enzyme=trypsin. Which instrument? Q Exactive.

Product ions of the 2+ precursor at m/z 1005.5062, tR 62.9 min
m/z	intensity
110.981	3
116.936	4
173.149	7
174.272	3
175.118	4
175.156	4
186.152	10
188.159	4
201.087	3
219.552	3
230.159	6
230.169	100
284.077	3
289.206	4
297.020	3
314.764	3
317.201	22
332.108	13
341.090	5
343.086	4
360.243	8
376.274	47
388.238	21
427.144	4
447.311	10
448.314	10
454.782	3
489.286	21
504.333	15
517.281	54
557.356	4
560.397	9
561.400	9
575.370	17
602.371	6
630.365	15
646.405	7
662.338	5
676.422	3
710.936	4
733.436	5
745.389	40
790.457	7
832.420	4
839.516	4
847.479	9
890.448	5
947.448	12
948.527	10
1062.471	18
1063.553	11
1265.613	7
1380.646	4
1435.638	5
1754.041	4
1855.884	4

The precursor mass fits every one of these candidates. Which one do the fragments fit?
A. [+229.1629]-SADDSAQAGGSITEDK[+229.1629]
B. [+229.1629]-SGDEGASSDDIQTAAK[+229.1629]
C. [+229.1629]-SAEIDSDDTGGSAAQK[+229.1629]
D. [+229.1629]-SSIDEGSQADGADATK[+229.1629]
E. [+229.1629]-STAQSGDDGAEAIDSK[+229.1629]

C, sequence [+229.1629]-SAEIDSDDTGGSAAQK[+229.1629].

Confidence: 0.99
Peak identities:
- 201.087: AE internal
- 230.169: tag ion
- 289.206: a1
- 317.201: b1
- 332.108: DDT internal
- 360.243: a2
- 376.274: y1
- 388.238: b2
- 489.286: a3
- 504.333: y2
- 517.281: b3
- 557.356: y3-H2O
- 575.370: y3
- 602.371: a4
- 630.365: b4
- 646.405: y4
- 733.436: y5
- 745.389: b5
- 790.457: y6
- 832.420: b6
- 847.479: y7
- 947.448: b7
- 948.527: y8
- 1062.471: b8
- 1063.553: y9
- 1265.613: y11
- 1380.646: y12
- 1435.638: b13